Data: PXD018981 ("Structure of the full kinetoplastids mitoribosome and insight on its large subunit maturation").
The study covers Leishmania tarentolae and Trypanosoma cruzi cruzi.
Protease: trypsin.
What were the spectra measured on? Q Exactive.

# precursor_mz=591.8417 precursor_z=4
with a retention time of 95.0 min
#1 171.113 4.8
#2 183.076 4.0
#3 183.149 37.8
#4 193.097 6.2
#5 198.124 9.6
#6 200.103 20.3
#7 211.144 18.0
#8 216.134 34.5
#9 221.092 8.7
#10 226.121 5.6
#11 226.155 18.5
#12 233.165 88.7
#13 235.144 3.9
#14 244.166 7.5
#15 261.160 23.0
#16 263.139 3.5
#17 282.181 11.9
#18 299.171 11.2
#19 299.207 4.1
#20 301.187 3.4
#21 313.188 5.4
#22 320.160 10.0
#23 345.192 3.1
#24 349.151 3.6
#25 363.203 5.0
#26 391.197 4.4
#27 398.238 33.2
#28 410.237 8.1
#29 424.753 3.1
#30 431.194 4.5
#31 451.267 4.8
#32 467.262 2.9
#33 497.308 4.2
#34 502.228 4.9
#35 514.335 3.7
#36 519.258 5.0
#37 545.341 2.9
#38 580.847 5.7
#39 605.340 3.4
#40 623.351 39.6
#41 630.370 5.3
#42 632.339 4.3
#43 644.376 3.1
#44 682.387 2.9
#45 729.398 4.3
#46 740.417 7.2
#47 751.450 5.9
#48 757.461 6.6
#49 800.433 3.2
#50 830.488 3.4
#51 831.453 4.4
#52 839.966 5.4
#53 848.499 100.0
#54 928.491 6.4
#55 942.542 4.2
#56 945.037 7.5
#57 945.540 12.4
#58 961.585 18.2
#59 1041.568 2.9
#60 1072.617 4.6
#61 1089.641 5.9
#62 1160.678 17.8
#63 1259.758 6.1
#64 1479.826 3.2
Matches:
- LFSKPIAQGYVAQLPKPQPGPK (confident)
Mods: none; Elemental formula: C112H178N28O28; Theoretical neutral mass: 2363.3365 Da; Measured neutral mass: 2363.338 Da; Order not shown by the fragments: L1-F2, S3-K4, P5-I6, P17-Q18, P21-K22
What each peak is:
171.11: int. VA
183.15: int. PI-CO
193.10: int. GY-CO
198.12: int. PQ-CO
200.10: int. AQ
211.14: int. PI
216.13: int. SK
221.09: int. GY
226.12: int. PQ
226.16: y2-H2O
233.17: a2
235.14: int. YV-CO
244.17: y2
261.16: b2
263.14: int. YV
282.18: int. PIA
299.17: int. VAQ
301.19: y3
313.19: int. SKP
320.16: int. GYV
345.19: int. FSK-H2O
349.15: int. QGY
363.20: int. FSK
391.20: int. GYVA
398.24: y4
410.24: int. PIAQ
424.75: y8^2+
451.27: int. PKPQ
467.26: int. PIAQG
580.85: y11^2+
605.34: int. PKPQPG
623.35: y6
740.42: y14^2+
751.45: y7
757.46: b7
831.45: y16-NH3^2+
839.97: y16^2+
848.50: y8
942.54: b9
945.04: y18^2+
945.54: y18^2+ 13C
961.59: y9
1072.62: y10-NH3
1089.64: y10
1160.68: y11
1259.76: y12
1479.83: y14